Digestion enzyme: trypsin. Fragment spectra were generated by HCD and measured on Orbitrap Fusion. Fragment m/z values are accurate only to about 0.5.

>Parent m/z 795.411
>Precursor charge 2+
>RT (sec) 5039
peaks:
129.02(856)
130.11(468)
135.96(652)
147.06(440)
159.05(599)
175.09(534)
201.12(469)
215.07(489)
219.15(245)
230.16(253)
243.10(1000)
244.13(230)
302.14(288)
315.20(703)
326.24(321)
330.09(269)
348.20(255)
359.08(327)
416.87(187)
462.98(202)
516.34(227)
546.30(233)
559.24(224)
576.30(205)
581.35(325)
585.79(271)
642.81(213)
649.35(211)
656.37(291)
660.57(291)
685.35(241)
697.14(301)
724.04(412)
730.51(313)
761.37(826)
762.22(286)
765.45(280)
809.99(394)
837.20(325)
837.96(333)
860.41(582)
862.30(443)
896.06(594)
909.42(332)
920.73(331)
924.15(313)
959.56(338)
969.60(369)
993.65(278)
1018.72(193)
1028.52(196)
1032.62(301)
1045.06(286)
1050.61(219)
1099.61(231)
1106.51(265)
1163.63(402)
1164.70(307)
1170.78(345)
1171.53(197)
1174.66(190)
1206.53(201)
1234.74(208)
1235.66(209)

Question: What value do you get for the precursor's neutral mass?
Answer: The value is 1588.807 Da, the product of (m/z − 1.00728) and 2.

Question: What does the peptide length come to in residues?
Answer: 15 residues in total.

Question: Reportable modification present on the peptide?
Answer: Yes (oxidation on M6).

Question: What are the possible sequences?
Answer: LEIAGM[+15.9949]VVGQWAGSR, 99%

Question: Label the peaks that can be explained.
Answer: 175.09 [y1], 576.30 [y5], 761.37 [y7], 860.41 [y8], 959.56 [y9], 1106.51 [y10], 1163.63 [y11], 243.10 [b2], 730.51 [b7], 302.14 [y3-NH3], 559.24 [y5-NH3], 215.07 [a2], 159.05 [Imm-W], 762.22 [y7 isotope], 1164.70 [y11 isotope]

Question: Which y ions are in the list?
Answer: y1, y5, y7, y8, y9, y10 and y11.

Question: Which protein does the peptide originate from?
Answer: Constitutive coactivator of PPAR-gamma-like protein 2 (Fam120c, Q8C3F2), residues 953 to 967.

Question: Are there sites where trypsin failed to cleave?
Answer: Count: 0.

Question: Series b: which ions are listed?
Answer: b2 and b7.